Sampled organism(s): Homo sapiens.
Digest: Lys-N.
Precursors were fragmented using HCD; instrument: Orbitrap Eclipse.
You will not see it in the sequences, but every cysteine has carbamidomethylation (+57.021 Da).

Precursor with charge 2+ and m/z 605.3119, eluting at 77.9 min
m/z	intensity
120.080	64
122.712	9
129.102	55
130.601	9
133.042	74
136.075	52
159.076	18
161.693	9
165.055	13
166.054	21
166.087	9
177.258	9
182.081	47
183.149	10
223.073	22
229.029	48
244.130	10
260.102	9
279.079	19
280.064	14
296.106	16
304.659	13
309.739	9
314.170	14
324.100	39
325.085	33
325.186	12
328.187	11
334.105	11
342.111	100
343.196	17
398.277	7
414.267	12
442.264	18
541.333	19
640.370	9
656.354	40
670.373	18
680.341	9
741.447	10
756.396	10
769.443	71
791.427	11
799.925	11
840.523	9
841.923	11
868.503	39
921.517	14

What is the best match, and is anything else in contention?
KDVVVDLVCY
Assignment confidence: 0.99

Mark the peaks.
mz,ion
133.042,immonium C(cam)
136.075,immonium Y
182.081,y(1)
244.130,b(2)
314.170,internal DVV
324.100,y(2)-18
325.186,b(3)-18
328.187,internal VDL
342.111,y(2)
343.196,b(3)
414.267,a(4)
442.264,b(4)
541.333,b(5)
656.354,b(6)
741.447,a(7)
769.443,b(7)
840.523,a(8)
868.503,b(8)

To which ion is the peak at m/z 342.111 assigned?
The signal at m/z 342.111 is annotated y(2): the last 2 residues (CY), charge 1+.